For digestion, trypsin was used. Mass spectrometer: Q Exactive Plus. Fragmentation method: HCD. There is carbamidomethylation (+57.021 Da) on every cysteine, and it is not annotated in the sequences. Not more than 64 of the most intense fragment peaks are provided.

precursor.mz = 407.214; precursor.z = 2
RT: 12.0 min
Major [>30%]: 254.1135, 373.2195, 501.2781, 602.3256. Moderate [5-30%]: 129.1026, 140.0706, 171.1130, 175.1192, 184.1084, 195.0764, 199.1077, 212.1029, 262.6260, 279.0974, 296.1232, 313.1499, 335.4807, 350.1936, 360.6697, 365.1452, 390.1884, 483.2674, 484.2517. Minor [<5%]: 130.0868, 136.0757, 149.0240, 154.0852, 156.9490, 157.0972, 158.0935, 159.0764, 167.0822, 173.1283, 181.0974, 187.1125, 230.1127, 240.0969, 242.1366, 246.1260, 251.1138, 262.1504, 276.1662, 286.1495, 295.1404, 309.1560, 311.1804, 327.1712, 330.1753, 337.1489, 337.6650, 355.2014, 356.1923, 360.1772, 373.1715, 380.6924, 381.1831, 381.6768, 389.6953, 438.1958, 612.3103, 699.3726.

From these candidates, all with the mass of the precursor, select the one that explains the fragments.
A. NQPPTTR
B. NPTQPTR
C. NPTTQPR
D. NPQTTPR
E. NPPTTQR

B

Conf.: 0.99
Fragment assignments: y1-NH3 = 158.09; int PT-CO = 171.11; y1 = 175.12; int PT-H2O = 181.10; a2 = 184.11; b2-NH3 = 195.08; int PT = 199.11; b2 = 212.10; int TQ = 230.11; y4-H2O^2+ = 242.14; y2 = 276.17; b3-H2O = 295.14; b3-NH3 = 296.12; b3 = 313.15; y6^2+ = 350.19; y3-NH3 = 356.19; y3 = 373.22; y4-H2O = 483.27; y4-NH3 = 484.25; y4 = 501.28; y5 = 602.33; y6 = 699.37